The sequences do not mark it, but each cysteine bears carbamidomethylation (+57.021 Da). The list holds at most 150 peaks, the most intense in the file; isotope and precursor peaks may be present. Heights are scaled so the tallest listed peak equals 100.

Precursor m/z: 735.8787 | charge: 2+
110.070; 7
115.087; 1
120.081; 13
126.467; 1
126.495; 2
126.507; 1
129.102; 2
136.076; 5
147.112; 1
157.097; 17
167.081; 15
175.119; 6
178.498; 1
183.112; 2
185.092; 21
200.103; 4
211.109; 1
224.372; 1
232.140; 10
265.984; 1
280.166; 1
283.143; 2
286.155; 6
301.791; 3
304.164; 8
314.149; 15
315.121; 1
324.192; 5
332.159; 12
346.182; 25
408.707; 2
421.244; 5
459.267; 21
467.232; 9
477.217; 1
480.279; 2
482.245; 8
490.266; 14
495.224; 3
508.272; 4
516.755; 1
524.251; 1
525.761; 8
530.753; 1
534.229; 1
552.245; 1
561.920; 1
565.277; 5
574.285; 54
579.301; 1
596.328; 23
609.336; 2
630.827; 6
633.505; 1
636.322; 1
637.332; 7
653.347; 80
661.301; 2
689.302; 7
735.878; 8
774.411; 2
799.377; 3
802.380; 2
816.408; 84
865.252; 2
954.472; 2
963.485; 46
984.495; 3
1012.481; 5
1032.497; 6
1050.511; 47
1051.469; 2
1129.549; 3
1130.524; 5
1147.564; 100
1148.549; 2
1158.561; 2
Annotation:
175.12 → y1 +R
232.14 → y2 +G
346.18 → y3 +N
459.27 → y4 +I
596.33 → y5 +H
653.35 → y6 +G
816.41 → y7 +Y
408.71 → y7 2+
963.49 → y8 +F
482.25 → y8 2+
1050.51 → y9 +S
525.76 → y9 2+
1147.56 → y10 +P
574.29 → y10 2+
630.83 → y11 2+ +L
211.11 → b2 +[-17.0265]-QV
324.19 → b3 +L
421.24 → b4 +P
508.27 → b5 +S
1012.48 → b9
579.30 → y5-NH3
636.32 → y6-NH3
799.38 → y7-NH3
1032.50 → y9-H2O
516.76 → y9-H2O 2+
1129.55 → y10-H2O
1130.52 → y10-NH3
565.28 → y10-H2O 2+
490.27 → b5-H2O
637.33 → b6-H2O
183.11 → a2
480.28 → a5
984.50 → a9
735.88 → parent 2+
157.10 → PS-CO internal
167.08 → PS-H2O internal
185.09 → PS internal
314.15 → PSF-H2O internal
332.16 → PSF internal
495.22 → PSFY internal
552.25 → PSFYG internal
689.30 → PSFYGH internal
110.07 → Imm-H
120.08 → Imm-F
136.08 → Imm-Y
Match: [-17.0265]-QVLPSFYGHINGR (prob. 99%)
Mods: cyclisation to pyroglutamate on the N-terminus
Molecular formula: C68H99N19O18
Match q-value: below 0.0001
From protein: Actin-related protein 4 (SMACR_05805, A0A8S8ZLA6)
Location: 46-58
Precursor neutral mass: 1469.743 Da

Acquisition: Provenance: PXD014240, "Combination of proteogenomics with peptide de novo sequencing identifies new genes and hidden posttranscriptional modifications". Sample organism: Sordaria macrospora. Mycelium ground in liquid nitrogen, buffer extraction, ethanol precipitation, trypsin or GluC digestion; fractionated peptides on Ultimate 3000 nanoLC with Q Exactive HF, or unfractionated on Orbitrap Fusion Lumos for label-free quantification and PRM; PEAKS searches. Conditions of this sample: strain: R19027 (wild type); genotype: wild type; genome: PRJNA391581; material: mycelium; time: 7 days; medium: BMM liquid medium; method: trypsin digestion, pH 8. The digestion used trypsin.